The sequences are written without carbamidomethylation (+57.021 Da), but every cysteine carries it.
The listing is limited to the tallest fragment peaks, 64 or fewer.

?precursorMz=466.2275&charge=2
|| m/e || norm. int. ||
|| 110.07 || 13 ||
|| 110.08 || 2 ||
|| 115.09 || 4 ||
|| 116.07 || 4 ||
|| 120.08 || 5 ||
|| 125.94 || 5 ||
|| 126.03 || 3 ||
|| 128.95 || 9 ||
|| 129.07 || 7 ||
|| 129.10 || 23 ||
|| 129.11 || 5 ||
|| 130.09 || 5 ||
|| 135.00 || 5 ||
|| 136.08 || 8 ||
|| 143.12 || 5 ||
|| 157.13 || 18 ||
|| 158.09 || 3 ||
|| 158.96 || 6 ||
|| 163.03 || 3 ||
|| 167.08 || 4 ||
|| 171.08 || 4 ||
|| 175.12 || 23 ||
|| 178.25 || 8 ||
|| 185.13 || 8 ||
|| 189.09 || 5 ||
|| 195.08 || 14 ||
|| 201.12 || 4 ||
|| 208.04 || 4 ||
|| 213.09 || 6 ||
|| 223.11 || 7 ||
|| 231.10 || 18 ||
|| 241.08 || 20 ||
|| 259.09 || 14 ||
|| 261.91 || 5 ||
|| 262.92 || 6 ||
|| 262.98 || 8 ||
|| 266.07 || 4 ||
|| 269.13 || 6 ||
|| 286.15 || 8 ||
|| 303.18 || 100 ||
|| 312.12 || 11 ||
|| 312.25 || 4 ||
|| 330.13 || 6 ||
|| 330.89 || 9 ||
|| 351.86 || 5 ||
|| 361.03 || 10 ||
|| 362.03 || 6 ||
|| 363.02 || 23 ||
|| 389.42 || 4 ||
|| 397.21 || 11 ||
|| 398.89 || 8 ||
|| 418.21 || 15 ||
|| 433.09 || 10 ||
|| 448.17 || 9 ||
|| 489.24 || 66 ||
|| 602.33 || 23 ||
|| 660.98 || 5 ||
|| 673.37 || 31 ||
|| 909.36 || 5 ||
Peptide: EEAIADQR
Est. probability: 0.99
PTMs: none; Molecular formula: C37H62N12O16; Precursor error: -0.2 ppm; Cleavages seen: 6 of 7; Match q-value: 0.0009; Protein's organism: Homo sapiens; Precursor neutral mass: 930.440 Da; Stretches of unproven order: none
Ion assignments:
175.12,y1+
303.18,y2+
418.21,y3+
489.24,y4+
602.33,y5+
673.37,y6+
259.09,b2+
330.13,b3+
158.09,y1-NH3+
286.15,y2-NH3+
241.08,b2-H2O+
312.12,b3-H2O+
231.10,a2+
157.13,AI-CO internal
185.13,AI internal

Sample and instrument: Source species: Homo sapiens. Conditions of this sample: material: BCL6 immunocomplex gel band; extract: BCL6 immunoprecipitation, in-gel trypsin digest; treatment: bait: BCL6. Proteins were digested with trypsin. The peptide ions were fragmented by HCD; the mass spectrometer was Orbitrap Fusion Lumos.